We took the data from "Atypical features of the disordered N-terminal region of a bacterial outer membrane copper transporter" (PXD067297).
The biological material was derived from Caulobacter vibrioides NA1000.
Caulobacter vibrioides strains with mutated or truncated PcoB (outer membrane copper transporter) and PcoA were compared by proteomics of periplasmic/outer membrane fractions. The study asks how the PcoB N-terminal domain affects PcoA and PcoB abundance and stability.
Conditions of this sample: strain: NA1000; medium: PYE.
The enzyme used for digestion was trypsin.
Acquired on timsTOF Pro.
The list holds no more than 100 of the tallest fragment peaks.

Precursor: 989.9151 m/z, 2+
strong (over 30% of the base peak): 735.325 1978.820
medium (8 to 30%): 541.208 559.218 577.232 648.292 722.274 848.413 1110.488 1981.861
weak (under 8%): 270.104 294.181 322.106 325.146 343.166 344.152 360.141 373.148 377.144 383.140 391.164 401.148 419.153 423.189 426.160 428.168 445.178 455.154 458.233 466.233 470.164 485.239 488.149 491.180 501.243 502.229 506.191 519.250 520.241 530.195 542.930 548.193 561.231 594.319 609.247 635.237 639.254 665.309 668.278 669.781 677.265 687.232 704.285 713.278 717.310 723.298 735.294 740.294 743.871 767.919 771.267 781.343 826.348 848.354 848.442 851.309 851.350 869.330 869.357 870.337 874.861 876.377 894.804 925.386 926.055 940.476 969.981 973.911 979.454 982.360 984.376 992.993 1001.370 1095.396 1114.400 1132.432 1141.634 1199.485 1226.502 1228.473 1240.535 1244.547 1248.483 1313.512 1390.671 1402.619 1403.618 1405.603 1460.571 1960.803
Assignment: ETGMSAYEMMLSESQER - high
Mods: none
Theoretical neutral mass: 1977.8118 Da
Matched intensity: 63%
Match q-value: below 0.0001
Precursor neutral mass: 1977.816 Da
Assignments: 1978.820 = prec, 735.325 = y6, 848.413 = y7, 559.218 = b6-H2O, 1110.488 = y9, 577.232 = b6, 722.274 = b7-H2O, 648.292 = y5, 979.454 = y8, 519.250 = y4, 740.294 = b7, 874.861 = y15^2, 982.360 = b9-H2O, 506.191 = b5, 851.309 = b8-H2O, 401.148 = b4-H2O, 391.164 = a4, 925.386 = y16^2, 1403.618 = y11 isotope, 869.330 = b8, 717.310 = y6-H2O, 501.243 = y4-H2O, 1460.571 = b13, 1226.502 = b11-H2O, 502.229 = y4-NH3, 1402.619 = y11, 270.104 = b3-H2O, 419.153 = b4, 1313.512 = b12-H2O